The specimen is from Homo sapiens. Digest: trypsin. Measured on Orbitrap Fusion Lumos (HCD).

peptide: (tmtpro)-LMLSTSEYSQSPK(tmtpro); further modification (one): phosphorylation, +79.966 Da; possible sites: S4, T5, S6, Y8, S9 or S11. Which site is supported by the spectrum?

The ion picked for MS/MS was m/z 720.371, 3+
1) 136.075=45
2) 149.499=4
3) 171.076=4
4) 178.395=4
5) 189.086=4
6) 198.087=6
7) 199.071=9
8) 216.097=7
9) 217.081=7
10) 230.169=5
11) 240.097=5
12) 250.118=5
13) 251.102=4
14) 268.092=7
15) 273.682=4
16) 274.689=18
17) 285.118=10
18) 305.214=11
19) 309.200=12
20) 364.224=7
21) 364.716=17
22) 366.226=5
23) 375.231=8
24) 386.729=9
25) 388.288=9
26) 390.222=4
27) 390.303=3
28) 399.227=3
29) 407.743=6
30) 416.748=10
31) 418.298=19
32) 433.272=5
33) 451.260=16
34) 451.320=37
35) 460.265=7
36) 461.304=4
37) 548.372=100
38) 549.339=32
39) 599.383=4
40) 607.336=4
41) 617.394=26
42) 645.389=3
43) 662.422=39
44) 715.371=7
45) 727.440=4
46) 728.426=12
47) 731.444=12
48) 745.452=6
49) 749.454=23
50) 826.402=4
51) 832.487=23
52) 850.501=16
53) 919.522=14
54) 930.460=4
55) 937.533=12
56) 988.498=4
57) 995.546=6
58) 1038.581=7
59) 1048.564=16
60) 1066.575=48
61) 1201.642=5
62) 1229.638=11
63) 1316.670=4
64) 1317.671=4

Site assignment: S11 ((tmtpro)-LMLSTSEYSQS(ph)PK(tmtpro)). On the basis of y3 at 715.371 and b9 at 1316.670, the site that fits is S11, not S9. The site that agrees with y3 at 715.371, y5 at 930.460 and b8 at 1229.638 is S11 and not Y8. Putting the modification on S11 matches b6 at 937.533, b7 at 1066.575 and b8 at 1229.638; putting it on S6 does not.

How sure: 99%
Identified fragments:
  451.320 y1
  548.372 y2
  274.689 y2^2
  715.371 y3
  930.460 y5
  418.298 b1
  549.339 b2
  662.422 b3
  749.454 b4
  850.501 b5
  937.533 b6
  1066.575 b7
  1229.638 b8
  1316.670 b9
  617.394 y3-H3PO4
  309.200 y3-H3PO4^2
  745.452 y4-H3PO4
  826.402 y4-NH3
  416.748 y5-H3PO4^2
  995.546 y6-H3PO4
  731.444 b4-H2O
  832.487 b5-H2O
  919.522 b6-H2O
  1048.564 b7-H2O
  390.303 a1
  1038.581 a7
  1201.642 a8
  171.076 int ST-H2O
  189.086 int ST
  198.087 int SQ-H2O
  199.071 int SE-H2O
  216.097 int SQ
  217.081 int SE
  251.102 int YS
  136.075 Imm-Y
  305.214 tag ion
  1317.671 b9 isotope